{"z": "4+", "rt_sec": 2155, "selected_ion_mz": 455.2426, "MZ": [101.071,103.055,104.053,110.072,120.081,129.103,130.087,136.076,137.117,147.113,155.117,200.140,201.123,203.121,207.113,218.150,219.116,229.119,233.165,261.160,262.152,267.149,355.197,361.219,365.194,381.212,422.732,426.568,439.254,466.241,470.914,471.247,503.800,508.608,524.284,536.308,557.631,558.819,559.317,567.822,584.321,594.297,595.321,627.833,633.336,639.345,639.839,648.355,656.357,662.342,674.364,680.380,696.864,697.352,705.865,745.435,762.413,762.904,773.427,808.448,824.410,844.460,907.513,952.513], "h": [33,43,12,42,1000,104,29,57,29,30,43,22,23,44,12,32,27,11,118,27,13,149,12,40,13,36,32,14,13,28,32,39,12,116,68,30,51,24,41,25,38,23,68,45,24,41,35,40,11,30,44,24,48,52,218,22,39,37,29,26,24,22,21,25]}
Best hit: FFIDQSKKDAEKYAK
Posterior probability: 0.99
Share of listed intensity explained: 71%
From protein: Heat shock protein 75 kDa, mitochondrial (TRAP1, Q12931)
Location: 425-439
Interpreted peaks: Q immonium = 101.071; F immonium = 120.081; y1-18 = 129.103; y1-17 = 130.087; Y immonium = 136.076; y1 = 147.113; y2-18 = 200.140; y2-17 = 201.123; y2 = 218.150; int. ID = 229.119; int. FI-28 = 233.165; int. FI = 261.160; a2 = 267.149; y6(2+) = 355.197; y3 = 381.212; y12(3+) = 470.914; y12(3+) isotope = 471.247; y13(3+) = 508.608; y14(3+) = 557.631; y10(2+) = 584.321; y11-18(2+) = 639.345; y11-17(2+) = 639.839; y11(2+) = 648.355; y12-18(2+) = 696.864; y12-17(2+) = 697.352; y12(2+) = 705.865; y13(2+) = 762.413; y7 = 824.410; y8 = 952.513

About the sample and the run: The sample is from Homo sapiens. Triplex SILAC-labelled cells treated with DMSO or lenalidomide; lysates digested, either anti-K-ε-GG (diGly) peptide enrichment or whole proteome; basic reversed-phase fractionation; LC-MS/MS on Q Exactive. Conditions of this sample: extract: whole proteome; method: triplex SILAC (light/medium/heavy), basic reversed-phase fractionation, Q Exactive; silac mix: light DMSO, medium lenalidomide 1 uM, heavy lenalidomide 10 uM; fraction: 11. The protease here was trypsin. Ion dissociation was performed by HCD.